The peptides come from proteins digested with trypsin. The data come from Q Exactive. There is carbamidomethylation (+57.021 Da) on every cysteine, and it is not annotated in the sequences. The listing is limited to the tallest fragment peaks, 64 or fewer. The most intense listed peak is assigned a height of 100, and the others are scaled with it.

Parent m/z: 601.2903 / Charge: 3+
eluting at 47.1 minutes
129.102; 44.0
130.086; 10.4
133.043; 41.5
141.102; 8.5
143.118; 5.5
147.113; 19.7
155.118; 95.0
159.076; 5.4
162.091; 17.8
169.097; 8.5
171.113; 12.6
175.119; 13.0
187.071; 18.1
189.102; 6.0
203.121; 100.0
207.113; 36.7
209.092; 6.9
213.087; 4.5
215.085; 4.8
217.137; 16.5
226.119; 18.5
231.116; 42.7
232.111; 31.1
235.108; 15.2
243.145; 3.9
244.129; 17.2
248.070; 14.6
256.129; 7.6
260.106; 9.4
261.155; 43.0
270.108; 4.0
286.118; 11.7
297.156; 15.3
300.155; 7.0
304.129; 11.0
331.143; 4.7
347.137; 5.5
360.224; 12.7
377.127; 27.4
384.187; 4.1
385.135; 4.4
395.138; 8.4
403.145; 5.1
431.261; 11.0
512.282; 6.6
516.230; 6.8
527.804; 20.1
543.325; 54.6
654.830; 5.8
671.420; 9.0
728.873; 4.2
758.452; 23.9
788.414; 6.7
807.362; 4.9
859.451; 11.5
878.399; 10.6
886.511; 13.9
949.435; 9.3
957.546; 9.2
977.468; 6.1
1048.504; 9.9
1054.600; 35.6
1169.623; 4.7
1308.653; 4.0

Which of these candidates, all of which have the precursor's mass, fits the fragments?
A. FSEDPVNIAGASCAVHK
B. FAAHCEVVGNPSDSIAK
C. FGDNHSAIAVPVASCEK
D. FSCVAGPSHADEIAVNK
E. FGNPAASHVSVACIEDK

Option D, FSCVAGPSHADEIAVNK.

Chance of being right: 99%
Peaks accounted for: 147.113 is y1, 261.155 is y2, 360.224 is y3, 431.261 is y4, 788.414 is y7, 859.451 is y8, 1308.653 is y13, 654.830 is y13++, 235.108 is b2, 395.138 is b3, 129.102 is y1-H2O, 130.086 is y1-NH3, 243.145 is y2-H2O, 244.129 is y2-NH3, 377.127 is b3-H2O, 207.113 is a2, 226.119 is internal AGP, 331.143 is internal CVA, 347.137 is internal SCV, 133.043 is immonium C(cam)